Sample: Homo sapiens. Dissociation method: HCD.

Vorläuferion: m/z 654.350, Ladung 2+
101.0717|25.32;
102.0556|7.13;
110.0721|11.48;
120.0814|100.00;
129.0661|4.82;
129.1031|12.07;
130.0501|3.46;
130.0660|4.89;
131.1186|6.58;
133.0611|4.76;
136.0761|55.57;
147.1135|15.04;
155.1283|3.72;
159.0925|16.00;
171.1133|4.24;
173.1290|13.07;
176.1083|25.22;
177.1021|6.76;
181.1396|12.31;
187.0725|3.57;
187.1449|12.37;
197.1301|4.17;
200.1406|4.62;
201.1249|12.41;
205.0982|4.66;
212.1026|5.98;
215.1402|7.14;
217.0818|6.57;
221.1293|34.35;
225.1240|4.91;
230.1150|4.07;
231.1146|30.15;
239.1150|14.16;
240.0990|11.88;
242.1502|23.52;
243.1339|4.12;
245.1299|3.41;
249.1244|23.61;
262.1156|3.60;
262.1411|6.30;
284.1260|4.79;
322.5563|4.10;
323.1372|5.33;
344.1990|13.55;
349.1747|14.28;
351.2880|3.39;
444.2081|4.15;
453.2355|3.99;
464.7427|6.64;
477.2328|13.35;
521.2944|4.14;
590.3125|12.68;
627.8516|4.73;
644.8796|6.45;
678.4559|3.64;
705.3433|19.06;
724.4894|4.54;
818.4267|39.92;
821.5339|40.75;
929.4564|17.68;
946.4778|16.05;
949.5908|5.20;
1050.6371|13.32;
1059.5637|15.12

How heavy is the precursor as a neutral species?
The value is 1306.685 Da, the product of (m/z − 1.00728) and 2.

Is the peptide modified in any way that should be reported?
No, none to report.

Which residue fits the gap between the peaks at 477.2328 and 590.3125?
Gap of 113.0797 observed, consistent with residue mass 113.0841 for leucine or isoleucine (L/I).

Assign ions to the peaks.
Imm-Q = 101.0717, Imm-F = 120.0814, y1-18 = 129.1031, y1 = 147.1135, int(TL-28) = 187.1449, int(TL-18) = 197.1301, int(TL) = 215.1402, a2 = 221.1293, b2-18 = 231.1146, int(LQ) = 242.1502, b2 = 249.1244, y2 = 262.1411, b3-18 = 344.1990, y3 = 349.1747, int(DIQS) = 444.2081, y8-18^2 = 464.7427, y4 = 477.2328, y5 = 590.3125, y6 = 705.3433, y7 = 818.4267, y8-17 = 929.4564, y8 = 946.4778, y9 = 1059.5637

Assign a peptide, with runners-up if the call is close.
FTLQLDIQSDK (0.99)

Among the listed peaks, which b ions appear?
b2.

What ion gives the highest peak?
At m/z 120.0814 the ion is Imm-F, which denotes the immonium ion of phenylalanine.